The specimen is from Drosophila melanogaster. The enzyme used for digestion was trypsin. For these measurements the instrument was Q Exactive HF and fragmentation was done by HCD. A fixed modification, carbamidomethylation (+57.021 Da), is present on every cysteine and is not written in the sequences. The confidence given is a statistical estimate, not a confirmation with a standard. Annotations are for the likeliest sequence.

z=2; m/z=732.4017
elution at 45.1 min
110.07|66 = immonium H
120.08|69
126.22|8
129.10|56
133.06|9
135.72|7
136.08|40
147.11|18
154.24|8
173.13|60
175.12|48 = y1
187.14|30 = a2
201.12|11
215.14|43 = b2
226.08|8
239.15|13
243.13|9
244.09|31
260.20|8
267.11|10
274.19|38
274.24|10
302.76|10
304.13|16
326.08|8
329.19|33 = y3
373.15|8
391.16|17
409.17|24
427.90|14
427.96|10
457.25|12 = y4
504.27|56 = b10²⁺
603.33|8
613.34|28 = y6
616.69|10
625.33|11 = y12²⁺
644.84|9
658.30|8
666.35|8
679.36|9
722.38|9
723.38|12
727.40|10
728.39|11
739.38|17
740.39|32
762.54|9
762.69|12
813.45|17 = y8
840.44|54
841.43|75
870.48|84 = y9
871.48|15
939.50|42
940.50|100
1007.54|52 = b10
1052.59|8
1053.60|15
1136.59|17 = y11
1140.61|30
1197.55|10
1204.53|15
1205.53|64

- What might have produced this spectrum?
  TLLEHGSLGVQPGR
Confidence: 99%

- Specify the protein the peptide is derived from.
  Cuticular protein 50Ca (Cpr50Ca, Q7JZ94), residues 601 to 614.

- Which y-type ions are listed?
  y1, y3, y4, y6, y8, y9, y11 and y12.

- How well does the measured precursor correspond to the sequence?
  The m/z calculates to 732.4019, so the error is -0.3 ppm.